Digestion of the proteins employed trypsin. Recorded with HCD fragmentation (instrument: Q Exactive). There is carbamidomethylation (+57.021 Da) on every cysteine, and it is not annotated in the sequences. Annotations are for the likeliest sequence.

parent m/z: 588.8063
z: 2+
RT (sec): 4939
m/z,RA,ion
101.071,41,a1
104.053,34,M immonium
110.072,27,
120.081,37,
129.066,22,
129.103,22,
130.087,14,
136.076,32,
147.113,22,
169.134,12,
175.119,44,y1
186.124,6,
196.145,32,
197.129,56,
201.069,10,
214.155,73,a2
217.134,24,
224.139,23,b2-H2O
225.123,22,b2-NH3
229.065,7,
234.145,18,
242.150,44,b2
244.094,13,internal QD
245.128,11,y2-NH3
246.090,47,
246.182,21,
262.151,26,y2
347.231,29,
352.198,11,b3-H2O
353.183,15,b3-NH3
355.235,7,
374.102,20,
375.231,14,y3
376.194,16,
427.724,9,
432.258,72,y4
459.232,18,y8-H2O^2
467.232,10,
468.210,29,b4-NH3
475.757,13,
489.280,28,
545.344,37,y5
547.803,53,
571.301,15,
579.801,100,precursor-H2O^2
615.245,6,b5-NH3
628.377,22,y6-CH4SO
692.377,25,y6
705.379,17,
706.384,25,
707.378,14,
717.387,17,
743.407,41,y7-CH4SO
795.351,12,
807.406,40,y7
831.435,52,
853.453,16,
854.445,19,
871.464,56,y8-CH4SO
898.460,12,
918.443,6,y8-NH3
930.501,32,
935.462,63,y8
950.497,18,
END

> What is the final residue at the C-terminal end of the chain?
R, that is, arginine.

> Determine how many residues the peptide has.
A total of 10 residues.

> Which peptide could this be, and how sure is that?
QIQDM[Oxidation]LGLSR
Conf.: 0.99

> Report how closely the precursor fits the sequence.
Theoretical m/z 588.8057; mass error +1.0 ppm.

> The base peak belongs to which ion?
It is precursor-H2O^2 at m/z 579.801: the whole peptide after loss of water.

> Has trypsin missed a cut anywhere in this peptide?
There are none.